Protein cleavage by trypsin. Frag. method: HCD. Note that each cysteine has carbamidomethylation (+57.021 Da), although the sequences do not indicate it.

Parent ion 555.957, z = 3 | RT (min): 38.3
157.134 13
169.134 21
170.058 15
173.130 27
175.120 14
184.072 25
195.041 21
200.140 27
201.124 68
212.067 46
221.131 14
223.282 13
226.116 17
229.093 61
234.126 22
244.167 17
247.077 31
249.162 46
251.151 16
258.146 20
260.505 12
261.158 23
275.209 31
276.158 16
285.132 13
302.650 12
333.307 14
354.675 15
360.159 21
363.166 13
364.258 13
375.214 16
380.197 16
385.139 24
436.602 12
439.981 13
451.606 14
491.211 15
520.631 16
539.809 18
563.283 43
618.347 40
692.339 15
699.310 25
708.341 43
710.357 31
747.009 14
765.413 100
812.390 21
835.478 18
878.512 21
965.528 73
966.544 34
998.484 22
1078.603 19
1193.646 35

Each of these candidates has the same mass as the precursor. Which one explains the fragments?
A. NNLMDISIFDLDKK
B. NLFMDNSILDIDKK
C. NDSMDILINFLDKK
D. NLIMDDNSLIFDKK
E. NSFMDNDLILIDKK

Choose A, NNLMDISIFDLDKK. Matched b and y ions: 9 for A, 2 for B, 1 for C, 1 for D and 1 for E.

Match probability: 99%
Ion assignments: 275.21 y(2) | 618.35 y(5) | 765.41 y(6) | 878.51 y(7) | 965.53 y(8) | 1078.60 y(9) | 539.81 y(9)^2+ | 1193.65 y(10) | 229.09 b(2) | 212.07 b(2)-NH3 | 360.16 int. LMD | 491.21 int. FDLD